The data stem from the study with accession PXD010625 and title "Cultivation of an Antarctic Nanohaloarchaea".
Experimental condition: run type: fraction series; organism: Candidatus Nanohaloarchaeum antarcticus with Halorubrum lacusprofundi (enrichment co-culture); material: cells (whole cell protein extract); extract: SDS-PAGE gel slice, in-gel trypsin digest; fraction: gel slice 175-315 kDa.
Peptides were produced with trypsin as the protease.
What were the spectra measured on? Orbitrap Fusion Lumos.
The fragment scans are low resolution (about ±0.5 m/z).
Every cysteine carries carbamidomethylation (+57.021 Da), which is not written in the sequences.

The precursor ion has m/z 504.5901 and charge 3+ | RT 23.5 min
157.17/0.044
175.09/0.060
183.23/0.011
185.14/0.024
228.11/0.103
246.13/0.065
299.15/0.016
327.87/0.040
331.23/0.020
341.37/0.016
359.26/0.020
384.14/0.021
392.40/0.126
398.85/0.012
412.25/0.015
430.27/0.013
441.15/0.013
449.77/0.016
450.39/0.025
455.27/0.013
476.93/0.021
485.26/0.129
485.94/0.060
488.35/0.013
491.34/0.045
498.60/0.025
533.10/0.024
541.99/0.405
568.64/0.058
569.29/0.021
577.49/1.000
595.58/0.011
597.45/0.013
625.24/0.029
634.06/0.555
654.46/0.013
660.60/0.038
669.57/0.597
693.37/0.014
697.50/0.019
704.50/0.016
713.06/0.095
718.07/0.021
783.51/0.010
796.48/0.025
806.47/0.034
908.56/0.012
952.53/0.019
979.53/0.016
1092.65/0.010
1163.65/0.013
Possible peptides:
1) SSALAIADEHGRER	99%
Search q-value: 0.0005
Annotated peaks:
mz,ion
327.87,y5(2+)
392.40,y6(2+)
485.26,y8(2+)
541.99,y9(2+)
577.49,y10(2+)
634.06,y11(2+)
713.06,y13(2+)
246.13,b3
228.11,b3-H2O
669.57,y12(2+) or b13(2+)